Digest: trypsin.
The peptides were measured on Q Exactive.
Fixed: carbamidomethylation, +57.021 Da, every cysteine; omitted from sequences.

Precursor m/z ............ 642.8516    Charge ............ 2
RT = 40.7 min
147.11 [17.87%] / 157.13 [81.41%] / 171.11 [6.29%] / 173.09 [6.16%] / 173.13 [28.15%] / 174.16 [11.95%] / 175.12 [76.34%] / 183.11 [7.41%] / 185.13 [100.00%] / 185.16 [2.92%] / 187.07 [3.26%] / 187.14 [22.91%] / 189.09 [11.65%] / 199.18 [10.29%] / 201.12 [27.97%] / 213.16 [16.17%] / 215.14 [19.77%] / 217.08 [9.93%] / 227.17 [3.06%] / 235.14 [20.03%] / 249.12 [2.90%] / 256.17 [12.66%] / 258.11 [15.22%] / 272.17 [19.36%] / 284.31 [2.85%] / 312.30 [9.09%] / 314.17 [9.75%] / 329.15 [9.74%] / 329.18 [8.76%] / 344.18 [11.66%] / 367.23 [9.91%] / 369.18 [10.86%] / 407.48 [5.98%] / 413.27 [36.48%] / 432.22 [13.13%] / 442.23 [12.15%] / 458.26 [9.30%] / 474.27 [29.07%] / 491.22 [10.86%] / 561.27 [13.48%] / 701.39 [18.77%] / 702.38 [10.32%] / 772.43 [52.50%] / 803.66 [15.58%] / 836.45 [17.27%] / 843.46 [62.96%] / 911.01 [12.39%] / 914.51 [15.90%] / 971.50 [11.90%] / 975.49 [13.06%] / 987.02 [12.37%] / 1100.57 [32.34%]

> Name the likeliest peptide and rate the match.
ALADAAAQVGIER, probability 99%

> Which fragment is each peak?
185.13 b2; 157.13 a2; 175.12 y1; 843.46 y8; 772.43 y7; 1100.57 y11; 474.27 y4; 701.39 y6; 914.51 y9; 258.11 int ADA; 256.17 b3; 442.23 b5; 329.15 int ADAA; 171.11 int GI; 187.07 int AD

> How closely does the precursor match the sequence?
Error in ppm: +4.1 (calculated m/z 642.8490).

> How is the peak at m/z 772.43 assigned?
At m/z 772.43 the ion is y7, which denotes the last 7 residues (AQVGIER), charge 1+.

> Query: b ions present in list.
b2, b3 and b5.